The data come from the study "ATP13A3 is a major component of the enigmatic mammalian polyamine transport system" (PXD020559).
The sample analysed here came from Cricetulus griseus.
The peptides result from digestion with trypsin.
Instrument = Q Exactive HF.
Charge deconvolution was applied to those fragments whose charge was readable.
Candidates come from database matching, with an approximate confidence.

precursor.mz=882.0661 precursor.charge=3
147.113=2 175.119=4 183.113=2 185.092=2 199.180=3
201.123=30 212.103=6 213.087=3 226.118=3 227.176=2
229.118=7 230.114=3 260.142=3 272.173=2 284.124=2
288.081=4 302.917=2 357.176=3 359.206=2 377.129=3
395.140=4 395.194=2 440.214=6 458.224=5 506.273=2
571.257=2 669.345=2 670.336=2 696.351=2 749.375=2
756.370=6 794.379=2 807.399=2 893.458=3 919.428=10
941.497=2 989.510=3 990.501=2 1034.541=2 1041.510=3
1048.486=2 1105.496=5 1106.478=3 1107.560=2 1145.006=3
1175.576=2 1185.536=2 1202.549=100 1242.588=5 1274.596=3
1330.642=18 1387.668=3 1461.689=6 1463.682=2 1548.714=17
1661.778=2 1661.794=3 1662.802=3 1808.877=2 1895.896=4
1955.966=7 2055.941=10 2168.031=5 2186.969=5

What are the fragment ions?
175.119	y1
272.173	y2
359.206	y3
506.273	y4
669.345	y5
756.370	y6
919.428	y7
1048.486	y8
1105.496	y9
1202.549	y10
1330.642	y11
1461.689	y12
1548.714	y13
1661.794	y14
1808.877	y15
1895.896	y16
2055.941	y17
2186.969	y18
229.118	b2
357.176	b3
458.224	b4
1185.536	y10-NH3
440.214	b4-H2O
571.257	b5-H2O
201.123	a2
185.092	int SP
212.103	int QT-H2O
230.114	int QT
260.142	int MK
284.124	int PGE
377.129	int C(+57.02)SF-H2O
395.140	int C(+57.02)SF
1662.802	y14 13C

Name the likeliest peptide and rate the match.
DIQTMC(+57.02)SFLSMKPGEYSYFSPR
How sure: 0.99

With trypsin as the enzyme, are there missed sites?
None.

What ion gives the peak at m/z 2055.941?
The ion at m/z 2055.941 is y17, corresponding to the last 17 residues (CSFLSMKPGEYSYFSPR), charge 1+.

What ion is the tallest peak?
m/z 1202.549 is y10: the last 10 residues (PGEYSYFSPR), charge 1+.

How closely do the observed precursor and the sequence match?
The error is -1.6 ppm, given a calculated m/z of 882.0675.